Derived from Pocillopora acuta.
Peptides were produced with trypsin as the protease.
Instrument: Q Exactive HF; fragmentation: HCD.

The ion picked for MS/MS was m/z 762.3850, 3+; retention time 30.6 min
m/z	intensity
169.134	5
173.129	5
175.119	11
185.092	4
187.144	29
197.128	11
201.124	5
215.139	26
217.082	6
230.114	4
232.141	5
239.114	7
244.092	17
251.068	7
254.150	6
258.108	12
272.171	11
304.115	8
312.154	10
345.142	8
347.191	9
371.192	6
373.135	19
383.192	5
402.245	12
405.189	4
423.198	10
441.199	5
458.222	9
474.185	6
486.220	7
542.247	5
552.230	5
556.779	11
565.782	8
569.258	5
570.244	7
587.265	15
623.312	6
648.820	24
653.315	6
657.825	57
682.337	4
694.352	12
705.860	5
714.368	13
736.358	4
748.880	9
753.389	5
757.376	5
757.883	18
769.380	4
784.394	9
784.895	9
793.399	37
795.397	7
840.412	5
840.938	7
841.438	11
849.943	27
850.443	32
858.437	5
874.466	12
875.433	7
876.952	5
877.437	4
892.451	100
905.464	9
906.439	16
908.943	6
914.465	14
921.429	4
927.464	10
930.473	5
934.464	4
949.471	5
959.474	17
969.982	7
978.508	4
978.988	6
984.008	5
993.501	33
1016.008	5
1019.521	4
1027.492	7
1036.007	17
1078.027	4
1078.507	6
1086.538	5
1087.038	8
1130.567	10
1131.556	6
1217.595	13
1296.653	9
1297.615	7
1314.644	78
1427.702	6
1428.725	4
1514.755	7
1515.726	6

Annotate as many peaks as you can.
173.129 → int SL-CO
175.119 → y1
185.092 → int PS
187.144 → a2
197.128 → b2-H2O
201.124 → int SL
215.139 → b2
217.082 → int TD
230.114 → int QE-CO
232.141 → y2
239.114 → int HT
244.092 → int DQ
258.108 → int QE
312.154 → b3-H2O
345.142 → int TDQ
371.192 → int QEL
373.135 → int DQE
402.245 → y4
423.198 → int PSHT
441.199 → b4-NH3
458.222 → b4
474.185 → int TDQE
486.220 → int DQEL
556.779 → y10-H2O++
565.782 → y10++
569.258 → b5-H2O
570.244 → b5-NH3
587.265 → b5
648.820 → y12-H2O++
657.825 → y12++
682.337 → b6-H2O
694.352 → y6
705.860 → y13-NH3++
714.368 → y13++
748.880 → y14-H2O++
757.883 → y14++
784.394 → y15-H2O++
784.895 → y15-NH3++
793.399 → y15++
795.397 → y7
840.412 → b8-H2O
840.938 → y16-H2O++
841.438 → y16-NH3++
849.943 → y16++
850.443 → y16++ isotope
875.433 → y8-NH3
892.451 → y8
905.464 → y17-H2O++
914.465 → y17++
969.982 → y18-NH3++
993.501 → y9
1036.007 → y19++
1078.027 → y20-NH3++
1086.538 → y20++
1087.038 → y20++ isotope
1130.567 → y10
1217.595 → y11
1297.615 → y12-NH3
1314.644 → y12
1514.755 → y14

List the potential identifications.
1) LTDQELASLPSHTPTYEAVGR (confidence 99%)

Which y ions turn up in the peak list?
y1, y2, y4, y6, y7, y8, y9, y10, y11, y12, y13, y14, y15, y16, y17, y19 and y20.

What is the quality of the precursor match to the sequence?
Computed m/z 762.3851, giving -0.2 ppm error.

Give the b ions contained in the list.
b2, b4 and b5.

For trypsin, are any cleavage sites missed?
It has none.